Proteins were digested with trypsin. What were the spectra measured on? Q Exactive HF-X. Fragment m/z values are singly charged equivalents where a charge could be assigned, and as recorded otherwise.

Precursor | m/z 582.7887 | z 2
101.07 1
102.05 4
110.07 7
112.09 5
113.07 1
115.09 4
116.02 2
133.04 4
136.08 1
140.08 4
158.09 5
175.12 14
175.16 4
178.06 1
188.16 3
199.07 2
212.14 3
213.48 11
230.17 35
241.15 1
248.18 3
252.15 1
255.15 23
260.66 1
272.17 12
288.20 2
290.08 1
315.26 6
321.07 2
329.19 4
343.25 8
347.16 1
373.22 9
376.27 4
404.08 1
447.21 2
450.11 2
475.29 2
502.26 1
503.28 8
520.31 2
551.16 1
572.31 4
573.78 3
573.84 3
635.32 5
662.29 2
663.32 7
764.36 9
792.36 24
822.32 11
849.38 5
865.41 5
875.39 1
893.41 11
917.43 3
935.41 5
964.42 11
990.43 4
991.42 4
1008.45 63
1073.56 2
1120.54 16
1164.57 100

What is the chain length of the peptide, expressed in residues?
The peptide has 7 residues.

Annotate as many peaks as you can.
175.12 [y(1) +R], 272.17 [y(2) +P], 373.22 [y(3) +T], 502.26 [y(4) +E], 662.29 [y(5) +C(cam)], 822.32 [y(6) +C(cam)], 343.25 [b(1) +(tmt)-L], 503.28 [b(2) +C(cam)], 663.32 [b(3) +C(cam)], 792.36 [b(4) +E], 893.41 [b(5) +T], 158.09 [y(1)-NH3], 255.15 [y(2)-NH3], 875.39 [b(5)-H2O], 315.26 [a(1)], 475.29 [a(2)], 635.32 [a(3)], 764.36 [a(4)], 865.41 [a(5)], 573.78 [precursor-H2O++], 1164.57 [precursor], 450.11 [internal C(cam)C(cam)E], 551.16 [internal C(cam)C(cam)ET], 102.05 [imm E], 112.09 [imm R-NH3], 133.04 [imm C(cam)], 230.17 [cleaved tag]

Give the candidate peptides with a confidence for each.
(tmt)-LC(cam)C(cam)ETPR
ID confidence: 99%